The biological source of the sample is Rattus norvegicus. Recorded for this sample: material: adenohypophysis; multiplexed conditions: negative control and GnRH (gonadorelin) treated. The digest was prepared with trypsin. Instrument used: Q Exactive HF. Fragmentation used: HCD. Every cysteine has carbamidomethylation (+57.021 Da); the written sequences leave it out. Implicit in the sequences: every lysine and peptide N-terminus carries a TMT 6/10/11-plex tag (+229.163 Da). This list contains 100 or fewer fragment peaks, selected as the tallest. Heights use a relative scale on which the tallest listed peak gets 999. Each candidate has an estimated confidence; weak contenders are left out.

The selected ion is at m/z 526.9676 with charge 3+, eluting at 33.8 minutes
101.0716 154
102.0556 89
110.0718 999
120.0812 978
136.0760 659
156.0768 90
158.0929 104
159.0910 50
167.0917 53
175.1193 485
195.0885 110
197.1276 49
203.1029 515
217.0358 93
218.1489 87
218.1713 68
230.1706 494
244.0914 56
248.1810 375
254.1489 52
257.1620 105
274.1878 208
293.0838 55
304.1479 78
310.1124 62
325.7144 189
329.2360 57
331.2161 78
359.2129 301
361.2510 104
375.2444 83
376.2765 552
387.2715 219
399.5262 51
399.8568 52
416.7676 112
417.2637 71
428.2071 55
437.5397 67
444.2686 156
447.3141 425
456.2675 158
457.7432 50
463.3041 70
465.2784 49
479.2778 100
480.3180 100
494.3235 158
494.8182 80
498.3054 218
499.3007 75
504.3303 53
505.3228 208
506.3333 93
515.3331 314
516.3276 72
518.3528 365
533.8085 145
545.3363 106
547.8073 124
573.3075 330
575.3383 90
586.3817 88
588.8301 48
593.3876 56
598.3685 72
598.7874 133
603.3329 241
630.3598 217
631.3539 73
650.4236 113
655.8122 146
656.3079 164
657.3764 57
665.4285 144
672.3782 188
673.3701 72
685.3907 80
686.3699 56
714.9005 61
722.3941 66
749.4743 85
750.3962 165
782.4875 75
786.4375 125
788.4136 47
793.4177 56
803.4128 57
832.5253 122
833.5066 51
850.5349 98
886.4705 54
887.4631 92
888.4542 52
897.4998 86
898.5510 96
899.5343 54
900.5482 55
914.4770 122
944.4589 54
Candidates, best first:
1. VN[Deamidated]EVNQFAAK [high, 99%]
Mass error: -0.6 ppm | Share of listed intensity explained: 27% | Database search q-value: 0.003 | Measured neutral mass: 1577.881 Da
Assignments: 376.2765 -> y(1), 447.3141 -> y(2), 518.3528 -> y(3), 665.4285 -> y(4), 329.2360 -> b(1), 444.2686 -> b(2), 573.3075 -> b(3), 672.3782 -> b(4), 914.4770 -> b(6), 101.0716 -> Q immonium, 102.0556 -> E immonium, 120.0812 -> F immonium, 230.1706 -> tag ion